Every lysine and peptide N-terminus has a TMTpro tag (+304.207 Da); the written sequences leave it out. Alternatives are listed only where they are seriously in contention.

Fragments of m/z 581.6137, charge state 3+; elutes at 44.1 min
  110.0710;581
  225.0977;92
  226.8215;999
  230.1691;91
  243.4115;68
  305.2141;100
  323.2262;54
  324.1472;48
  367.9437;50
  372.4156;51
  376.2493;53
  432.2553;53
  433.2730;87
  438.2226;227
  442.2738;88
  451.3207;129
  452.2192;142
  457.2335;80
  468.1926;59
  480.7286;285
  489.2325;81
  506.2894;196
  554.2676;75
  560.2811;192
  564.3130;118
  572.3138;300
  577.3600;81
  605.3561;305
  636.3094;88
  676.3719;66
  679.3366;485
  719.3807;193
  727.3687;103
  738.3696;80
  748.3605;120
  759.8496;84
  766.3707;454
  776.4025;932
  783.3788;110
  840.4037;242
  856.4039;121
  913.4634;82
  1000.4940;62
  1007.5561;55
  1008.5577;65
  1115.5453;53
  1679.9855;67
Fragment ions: {"Imm-H": 110.0710, "whole tag": 305.2141, "b1": 376.2493, "y4": 432.2553, "b2": 433.2730, "b6^2+": 452.2192, "y9-CH4SO^2+": 457.2335, "b7^2+": 480.7286, "y9^2+": 489.2325, "b8^2+": 554.2676, "precursor-CH4SO^3+": 560.2811, "b3": 564.3130, "y6-CH4SO": 572.3138, "y6": 636.3094, "b4": 679.3366, "y7-CH4SO": 719.3807, "b5-H2O": 748.3605, "b5": 766.3707, "y8-CH4SO": 776.4025, "y7": 783.3788, "y8": 840.4037, "y9-CH4SO": 913.4634, "y10-CH4SO": 1000.4940}
Leading candidate: AGMDSHGFGM[Oxidation]ASVR (near certain, 99%)
PTMs: oxidation on M10 | Calculated monoisotopic mass: 1741.8201 Da | Mass error: -0.5 ppm | Explained intensity: 60% | Bonds covered: 9 of 13 | Observed mass: 1741.819 Da | Stretches of unproven order: G9-M10, A11-R14

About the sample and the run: Protein digestion was performed with trypsin. Acquisition instrument: Orbitrap Fusion Lumos.